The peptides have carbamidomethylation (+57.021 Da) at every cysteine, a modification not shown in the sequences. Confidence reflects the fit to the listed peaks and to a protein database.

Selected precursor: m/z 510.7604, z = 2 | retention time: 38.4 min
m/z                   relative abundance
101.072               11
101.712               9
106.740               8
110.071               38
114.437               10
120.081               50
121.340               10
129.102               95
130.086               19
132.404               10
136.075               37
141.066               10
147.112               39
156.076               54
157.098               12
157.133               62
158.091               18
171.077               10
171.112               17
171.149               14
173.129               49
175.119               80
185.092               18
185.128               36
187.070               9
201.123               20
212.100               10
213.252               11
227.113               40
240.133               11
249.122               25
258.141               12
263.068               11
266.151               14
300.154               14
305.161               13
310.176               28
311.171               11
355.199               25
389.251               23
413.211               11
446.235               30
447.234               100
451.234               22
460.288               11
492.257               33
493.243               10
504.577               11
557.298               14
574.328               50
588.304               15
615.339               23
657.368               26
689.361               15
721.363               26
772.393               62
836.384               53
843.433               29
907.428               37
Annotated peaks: [(157.133, "a2"), (158.091, "y1-NH3"), (175.119, "y1"), (185.128, "b2"), (300.154, "b3"), (389.251, "y3"), (460.288, "y4"), (557.298, "y5-NH3"), (574.328, "y5"), (657.368, "y6-CH4SO"), (721.363, "y6"), (772.393, "y7-CH4SO"), (836.384, "y7"), (843.433, "y8-CH4SO"), (907.428, "y8")]
ID: LADM(+15.99)NATIR
Probability: 99%
Modified residues: oxidation on M4
Formula: C41H73N13O15S
Monoisotopic mass: 1019.5070 Da
Precursor error: -0.7 ppm
Matched intensity: 34%
Bonds covered: 7 of 8
Protein: Ferroportin (Slc40a1, Q9JHI9)
Residues: 170-178
Organism: Mus musculus
Precursor neutral mass: 1019.506 Da
Order taken from the database: T7-I8

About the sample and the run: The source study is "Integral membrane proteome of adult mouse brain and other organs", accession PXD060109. Organism of origin: Mus musculus. Sample conditions: genotype: wild type; material: spleen; extract: integral membrane fraction (carbonate-extracted); time: adult. Enzyme: trypsin.